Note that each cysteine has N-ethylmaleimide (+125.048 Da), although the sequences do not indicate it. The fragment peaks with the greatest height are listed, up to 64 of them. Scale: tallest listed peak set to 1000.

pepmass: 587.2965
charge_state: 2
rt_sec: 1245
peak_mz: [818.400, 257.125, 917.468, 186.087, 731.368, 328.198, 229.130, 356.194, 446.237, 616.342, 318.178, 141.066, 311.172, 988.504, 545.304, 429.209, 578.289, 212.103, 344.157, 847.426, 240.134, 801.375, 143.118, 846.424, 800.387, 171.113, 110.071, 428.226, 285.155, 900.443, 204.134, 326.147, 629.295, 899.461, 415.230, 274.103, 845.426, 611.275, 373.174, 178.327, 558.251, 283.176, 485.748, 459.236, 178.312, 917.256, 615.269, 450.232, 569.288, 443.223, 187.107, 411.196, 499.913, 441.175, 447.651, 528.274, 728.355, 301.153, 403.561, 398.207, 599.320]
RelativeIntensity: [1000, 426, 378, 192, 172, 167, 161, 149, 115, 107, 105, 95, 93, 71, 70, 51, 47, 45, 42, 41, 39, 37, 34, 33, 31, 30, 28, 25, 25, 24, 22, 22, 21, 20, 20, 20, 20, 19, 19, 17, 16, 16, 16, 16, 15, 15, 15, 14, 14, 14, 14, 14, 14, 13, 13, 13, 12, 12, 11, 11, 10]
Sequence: GGAAVSDAVQNGK (confident)
Modified residues: none | Formula: C47H80N16O19 | Calculated monoisotopic mass: 1172.5786 Da | Error: -0.1 ppm | Matched intensity: 85% | Protein's organism: Rhodotorula toruloides | Neutral mass: 1172.578 Da | Residues the ladder does not order: G1-A3, G12-K13
Peaks accounted for: 204.134 -> y2, 318.178 -> y3, 446.237 -> y4, 545.304 -> y5, 616.342 -> y6, 731.368 -> y7, 818.400 -> y8, 917.468 -> y9, 459.236 -> y9(2+), 988.504 -> y10, 186.087 -> b3, 257.125 -> b4, 356.194 -> b5, 443.223 -> b6, 558.251 -> b7, 629.295 -> b8, 728.355 -> b9, 187.107 -> y2-NH3, 301.153 -> y3-NH3, 428.226 -> y4-H2O, 429.209 -> y4-NH3, 528.274 -> y5-NH3, 599.320 -> y6-NH3, 800.387 -> y8-H2O, 801.375 -> y8-NH3, 899.461 -> y9-H2O, 900.443 -> y9-NH3, 450.232 -> y9-H2O(2+), 485.748 -> y10-H2O(2+), 611.275 -> b8-H2O, 229.130 -> a4, 328.198 -> a5, 415.230 -> a6, 578.289 -> parent-H2O(2+), 143.118 -> internal AV-CO, 171.113 -> internal AV, 274.103 -> internal SDA, 373.174 -> internal AVSD

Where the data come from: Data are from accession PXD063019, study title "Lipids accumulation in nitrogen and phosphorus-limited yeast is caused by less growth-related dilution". The study's record names Yarrowia lipolytica and Rhodotorula toruloides. Experimental condition: strain: IFO0880; material: cells; method: label-free data-dependent acquisition, Orbitrap Fusion Lumos. Proteolytic enzyme: trypsin. Ion dissociation was performed by HCD.